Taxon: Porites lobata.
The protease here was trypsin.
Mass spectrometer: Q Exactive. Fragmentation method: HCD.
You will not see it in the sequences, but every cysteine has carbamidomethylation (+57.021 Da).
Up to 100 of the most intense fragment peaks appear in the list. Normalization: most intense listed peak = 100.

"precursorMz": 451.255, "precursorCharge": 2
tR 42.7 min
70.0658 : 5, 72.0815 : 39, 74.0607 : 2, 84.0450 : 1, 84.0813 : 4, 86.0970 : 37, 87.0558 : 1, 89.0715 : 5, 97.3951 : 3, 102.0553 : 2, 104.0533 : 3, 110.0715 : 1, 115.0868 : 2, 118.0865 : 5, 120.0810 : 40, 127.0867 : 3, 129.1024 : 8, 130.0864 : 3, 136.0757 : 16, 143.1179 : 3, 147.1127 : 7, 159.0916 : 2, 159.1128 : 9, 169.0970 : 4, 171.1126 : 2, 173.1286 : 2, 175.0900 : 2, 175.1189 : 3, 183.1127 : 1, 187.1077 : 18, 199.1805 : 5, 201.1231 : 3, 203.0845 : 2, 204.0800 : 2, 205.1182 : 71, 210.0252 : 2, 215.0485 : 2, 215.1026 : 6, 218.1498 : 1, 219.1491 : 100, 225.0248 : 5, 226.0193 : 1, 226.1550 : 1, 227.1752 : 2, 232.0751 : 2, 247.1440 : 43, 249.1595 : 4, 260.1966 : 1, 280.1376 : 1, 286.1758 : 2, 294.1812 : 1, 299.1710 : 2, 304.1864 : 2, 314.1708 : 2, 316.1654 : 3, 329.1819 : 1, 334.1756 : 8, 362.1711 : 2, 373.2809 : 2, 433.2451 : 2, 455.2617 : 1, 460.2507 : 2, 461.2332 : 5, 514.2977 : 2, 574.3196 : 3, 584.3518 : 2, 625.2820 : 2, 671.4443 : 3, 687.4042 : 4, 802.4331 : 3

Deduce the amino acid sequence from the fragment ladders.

A precursor at m/z 451.255 with charge 2+ means a neutral mass of 900.495 Da.

y series, read from the C-terminus, beginning at water plus a proton (19.018):
y1 147.1127: +128.0949 = K
y2 218.1498: +71.0371 = A
y4 461.2332: +243.0834 = a gap that may be D + Q, or E + N, or G + W (this step gives no order)
y5 574.3196: +113.0864 = L/I
y6 687.4042: +113.0846 = L/I
y7 802.4331: +115.0289 = D
Difference between MH+ and the last y ion: 99.07 = V

Result: VDLL[gap 243.0834]AK, incomplete where a mass is shown. L = Leu or Ile.

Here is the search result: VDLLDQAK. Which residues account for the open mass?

DQ accounts for the 243.0834 gap (calc. 243.086).
Total: 900.492 Da calculated, 900.495 Da from the precursor.

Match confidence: 0.99
Explained peaks:
  72.0815 immonium V
  84.0450 immonium Q-17
  84.0813 immonium K-17
  86.0970 immonium L/I
  129.1024 y1-18
  130.0864 y1-17
  147.1127 y1
  187.1077 a2
  201.1231 y2-17
  215.1026 b2
  218.1498 y2
  329.1819 y3-17
  461.2332 y4
  574.3196 y5
  687.4042 y6
  802.4331 y7